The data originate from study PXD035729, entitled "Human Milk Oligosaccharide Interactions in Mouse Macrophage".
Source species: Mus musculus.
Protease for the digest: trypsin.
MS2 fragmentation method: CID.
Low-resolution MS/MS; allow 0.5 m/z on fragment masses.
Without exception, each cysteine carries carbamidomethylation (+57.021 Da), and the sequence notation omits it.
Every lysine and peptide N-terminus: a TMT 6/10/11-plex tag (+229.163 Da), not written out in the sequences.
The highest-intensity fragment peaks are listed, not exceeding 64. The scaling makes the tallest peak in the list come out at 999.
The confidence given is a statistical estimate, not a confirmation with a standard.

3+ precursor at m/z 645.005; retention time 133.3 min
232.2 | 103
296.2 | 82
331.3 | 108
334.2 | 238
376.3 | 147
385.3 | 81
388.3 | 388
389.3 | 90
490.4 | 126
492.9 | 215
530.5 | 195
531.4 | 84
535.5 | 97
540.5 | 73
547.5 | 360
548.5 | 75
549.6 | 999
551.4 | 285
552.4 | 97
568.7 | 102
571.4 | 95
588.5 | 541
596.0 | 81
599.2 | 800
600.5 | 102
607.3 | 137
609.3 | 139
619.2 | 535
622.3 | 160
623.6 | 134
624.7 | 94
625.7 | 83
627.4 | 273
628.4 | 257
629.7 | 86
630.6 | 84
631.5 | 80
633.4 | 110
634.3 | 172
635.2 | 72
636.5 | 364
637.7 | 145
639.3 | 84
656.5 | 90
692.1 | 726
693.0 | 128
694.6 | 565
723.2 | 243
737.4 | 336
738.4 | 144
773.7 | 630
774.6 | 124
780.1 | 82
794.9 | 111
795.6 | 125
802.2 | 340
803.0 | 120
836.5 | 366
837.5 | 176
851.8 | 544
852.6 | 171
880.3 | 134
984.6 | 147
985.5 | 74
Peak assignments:
ion	m/z
y2	232.2
y3	331.3
y4	388.3
y4 isotope	389.3
b8-H2O++	540.5
b8++	549.6
y5	551.4
y5 isotope	552.4
b9++	599.2
y6	622.3
precursor-H2O+++	639.3
b10++	656.5
b11++	692.1
y7	737.4
y7 isotope	738.4
b12++	773.7
b13++	802.2
y8	836.5
y8 isotope	837.5
b14++	851.8
b15++	880.3
b7	984.6
b7 isotope	985.5
Proposed sequence: FTSSFQGIVDAYGVGR
How sure: 90%
Chemical formula: C85[13C]4H134N21[15N]O26 | Monoisotopic mass: 1931.9944 Da | Share of listed intensity explained: 49% | Taxon: Mus musculus | Neutral mass: 1931.993 Da | Order taken from the database: F1-G7